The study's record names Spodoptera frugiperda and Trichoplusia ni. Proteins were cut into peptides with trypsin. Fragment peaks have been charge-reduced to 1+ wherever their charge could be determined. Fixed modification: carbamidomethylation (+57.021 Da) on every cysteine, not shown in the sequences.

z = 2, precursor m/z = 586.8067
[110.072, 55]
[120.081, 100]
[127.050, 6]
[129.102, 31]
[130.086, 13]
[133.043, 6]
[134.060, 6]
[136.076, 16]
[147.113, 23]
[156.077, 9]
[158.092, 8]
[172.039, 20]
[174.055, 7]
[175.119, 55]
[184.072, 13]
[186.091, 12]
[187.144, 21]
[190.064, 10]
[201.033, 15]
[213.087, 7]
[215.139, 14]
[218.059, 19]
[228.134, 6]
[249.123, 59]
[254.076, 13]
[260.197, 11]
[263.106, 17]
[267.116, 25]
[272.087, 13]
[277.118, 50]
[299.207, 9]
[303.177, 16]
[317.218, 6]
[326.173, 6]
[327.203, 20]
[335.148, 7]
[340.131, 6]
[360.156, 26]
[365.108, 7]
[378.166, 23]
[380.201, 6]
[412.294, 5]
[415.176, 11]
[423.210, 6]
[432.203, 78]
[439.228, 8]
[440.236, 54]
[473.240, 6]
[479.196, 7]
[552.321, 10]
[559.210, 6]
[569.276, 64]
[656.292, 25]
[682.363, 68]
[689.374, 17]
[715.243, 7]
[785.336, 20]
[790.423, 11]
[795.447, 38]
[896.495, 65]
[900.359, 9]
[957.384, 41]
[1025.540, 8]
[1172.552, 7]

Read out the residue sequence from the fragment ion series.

The precursor appears at m/z 586.8067 with charge 2+; its neutral mass is 1171.599 Da.

y ladder from the C-terminus, baseline water + proton = 19.018:
y1 175.119: +156.101 = R
y ion 303.177: +128.058 = a mass that would fit Q, or A + G
y ion 440.236: +137.059 = H
y ion 569.276: +129.040 = E
y ion 682.363: +113.087 = L/I
y ion 795.447: +113.084 = L/I
y ion 896.495: +101.048 = T
y ion 1025.540: +129.045 = E
Spacing between the final y ion and MH+: 147.07 = F

Beginning at a proton (1.007), read the b ions from the N-terminus:
b2 277.118: +276.111 = a mass that would fit E + F
b3 378.166: +101.048 = T

From these steps alone: FETLLEH<gap 128.058>R. Leu and Ile weigh the same, so both are written L.

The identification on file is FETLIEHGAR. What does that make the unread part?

The gap of 128.058 is GA, calculated 128.059.
Peptide mass: 1171.599 Da (calculated).

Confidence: 99%
Fragment assignments:
- imm F, 120.081
- y6, 682.363
- y8, 896.495
- y5, 569.276
- a2, 249.123
- imm H, 110.072
- y1, 175.119
- y4, 440.236
- b2, 277.118
- y7, 795.447
- b3-H2O, 360.156
- b3, 378.166
- TL-CO internal, 187.144
- y3, 303.177
- TL internal, 215.139
- y1-NH3, 158.092
- y9, 1025.540
- b4-H2O, 473.240
- y4-NH3, 423.210